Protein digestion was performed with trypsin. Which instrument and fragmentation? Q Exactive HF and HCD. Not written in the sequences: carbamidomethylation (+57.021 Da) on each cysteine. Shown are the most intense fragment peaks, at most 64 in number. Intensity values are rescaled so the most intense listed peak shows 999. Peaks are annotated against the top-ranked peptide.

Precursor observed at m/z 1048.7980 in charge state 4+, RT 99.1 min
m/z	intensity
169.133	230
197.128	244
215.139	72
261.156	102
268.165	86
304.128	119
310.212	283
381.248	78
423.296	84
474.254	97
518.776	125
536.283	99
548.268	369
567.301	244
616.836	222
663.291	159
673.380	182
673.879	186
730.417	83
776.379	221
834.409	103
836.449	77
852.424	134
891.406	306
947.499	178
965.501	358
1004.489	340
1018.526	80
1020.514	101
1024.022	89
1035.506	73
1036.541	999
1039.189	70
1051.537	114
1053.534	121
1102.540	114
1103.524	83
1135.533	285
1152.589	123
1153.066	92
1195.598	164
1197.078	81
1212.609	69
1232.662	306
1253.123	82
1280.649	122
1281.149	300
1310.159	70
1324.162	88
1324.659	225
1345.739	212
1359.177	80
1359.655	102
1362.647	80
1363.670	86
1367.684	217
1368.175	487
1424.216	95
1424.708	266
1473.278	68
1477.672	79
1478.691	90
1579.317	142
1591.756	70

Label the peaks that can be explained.
- 261.156: y2 +NK
- 548.268: y5 +GTE
- 663.291: y6 +D
- 776.379: y7 +L
- 891.406: y8 +D
- 1004.489: y9 +L
- 1135.533: y10 +M
- 1362.647: y12 +NL
- 1477.672: y13 +D
- 1102.540: y19(2+)
- 1195.598: y21(2+) +SV
- 1280.649: y23(2+) +GL
- 1324.162: y24(2+) +S
- 1367.684: y25(2+) +S
- 1424.216: y26(2+) +I
- 536.283: b5
- 852.424: b8 +NTT
- 965.501: b9 +I
- 1036.541: b10 +A
- 518.776: b10(2+)
- 567.301: b11(2+) +P
- 1232.662: b12 +V
- 616.836: b12(2+)
- 1345.739: b13 +L
- 673.380: b13(2+)
- 1359.177: y25-NH3(2+)
- 834.409: b8-H2O
- 947.499: b9-H2O
- 474.254: b9-H2O(2+)
- 1018.526: b10-H2O
- 836.449: b17-H2O(2+)
- 169.133: internal-PV-CO
- 197.128: internal-PV
- 215.139: internal-TI
- 268.165: internal-APV
- 310.212: internal-PVL
- 381.248: internal-IAPV
- 423.296: internal-PVLI
- 673.879: b13(2+) M+1
- 1281.149: y23(2+) M+1
- 1324.659: y24(2+) M+1
- 1368.175: y25(2+) M+1
- 1424.708: y26(2+) M+1

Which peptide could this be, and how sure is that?
AVDHINTTIAPVLISSGLSVVEQEKLDNLMLDLDGTENK 0.99

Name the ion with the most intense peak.
For m/z 1036.541, the assignment is b10: the first 10 residues (AVDHINTTIA), charge 1+.

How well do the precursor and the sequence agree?
That is an error of +0.2 ppm, since the calculated m/z is 1048.7978.